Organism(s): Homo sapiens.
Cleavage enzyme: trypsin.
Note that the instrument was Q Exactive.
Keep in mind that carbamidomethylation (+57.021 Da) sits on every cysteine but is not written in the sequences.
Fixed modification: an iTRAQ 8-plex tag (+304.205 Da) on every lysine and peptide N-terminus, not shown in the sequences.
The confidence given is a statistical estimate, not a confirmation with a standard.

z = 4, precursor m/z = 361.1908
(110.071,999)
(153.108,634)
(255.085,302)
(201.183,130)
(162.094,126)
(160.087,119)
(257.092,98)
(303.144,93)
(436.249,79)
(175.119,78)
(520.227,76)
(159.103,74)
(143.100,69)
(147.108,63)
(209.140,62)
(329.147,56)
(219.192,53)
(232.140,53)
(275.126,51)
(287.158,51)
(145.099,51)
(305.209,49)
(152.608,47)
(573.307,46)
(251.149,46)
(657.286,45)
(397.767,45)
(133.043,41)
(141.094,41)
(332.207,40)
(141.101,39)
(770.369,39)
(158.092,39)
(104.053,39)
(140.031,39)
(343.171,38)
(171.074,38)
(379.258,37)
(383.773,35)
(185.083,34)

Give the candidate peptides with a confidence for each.
MHVLHCQGR
Certainty: 99%

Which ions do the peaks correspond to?
  104.053 immonium M
  110.071 immonium H
  133.043 immonium C(cam)
  158.092 y1-NH3
  175.119 y1
  232.140 y2
  287.158 b2++
  305.209 intact tag
  329.147 y5++
  343.171 y3-NH3
  436.249 b1
  520.227 y4
  573.307 b2
  657.286 y5
  770.369 y6

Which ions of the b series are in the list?
b1 and b2.